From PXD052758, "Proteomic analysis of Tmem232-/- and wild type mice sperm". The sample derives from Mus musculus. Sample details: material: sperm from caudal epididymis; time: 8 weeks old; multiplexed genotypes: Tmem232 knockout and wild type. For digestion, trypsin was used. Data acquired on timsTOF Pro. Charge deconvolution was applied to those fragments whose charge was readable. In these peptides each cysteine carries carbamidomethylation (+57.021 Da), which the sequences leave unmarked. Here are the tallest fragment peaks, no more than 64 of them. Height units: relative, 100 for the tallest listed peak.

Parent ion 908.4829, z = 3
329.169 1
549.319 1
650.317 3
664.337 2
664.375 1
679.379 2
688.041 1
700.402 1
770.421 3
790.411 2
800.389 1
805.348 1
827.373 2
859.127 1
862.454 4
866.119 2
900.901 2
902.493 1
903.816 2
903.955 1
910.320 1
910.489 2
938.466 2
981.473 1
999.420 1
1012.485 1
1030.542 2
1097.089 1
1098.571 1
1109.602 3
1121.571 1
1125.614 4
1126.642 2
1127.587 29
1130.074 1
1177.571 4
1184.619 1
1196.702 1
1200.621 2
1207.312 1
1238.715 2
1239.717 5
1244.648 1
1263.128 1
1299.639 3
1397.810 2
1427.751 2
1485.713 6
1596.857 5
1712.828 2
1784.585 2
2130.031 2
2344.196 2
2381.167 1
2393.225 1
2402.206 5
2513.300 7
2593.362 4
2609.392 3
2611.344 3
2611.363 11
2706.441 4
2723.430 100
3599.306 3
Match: IPIGTLRPYLNWN[+0.9840]GPPASLEEAVSK
Assignment confidence: very high
Mods: deamidation on N13; Formula: C125H195N31O37; Monoisotopic mass: 2722.4330 Da; Precursor mass error: -2.3 ppm; Bonds covered: 12 of 24; Protein: Lactotransferrin (Ltf, P08071); Observed mass: 2722.427 Da; Stretches of unproven order: I1-P2, G4-T5, L6-P8, P16-A17, S18-K25
Fragment annotation: 650.317 = y13^2+, 770.421 = b13^2+, 790.411 = b14-17^2+, 800.389 = y15^2+, 862.454 = y8, 902.493 = prec-18^3+, 938.466 = y17^2+, 1030.542 = y10, 1109.602 = y11-18, 1121.571 = y20^2+, 1127.587 = y11, 1184.619 = y12, 1200.621 = y22^2+, 1238.715 = b11, 1299.639 = y13, 1485.713 = y14, 1596.857 = b14, 1712.828 = y16, 2513.300 = y23, 2593.362 = y24-17, 2723.430 = prec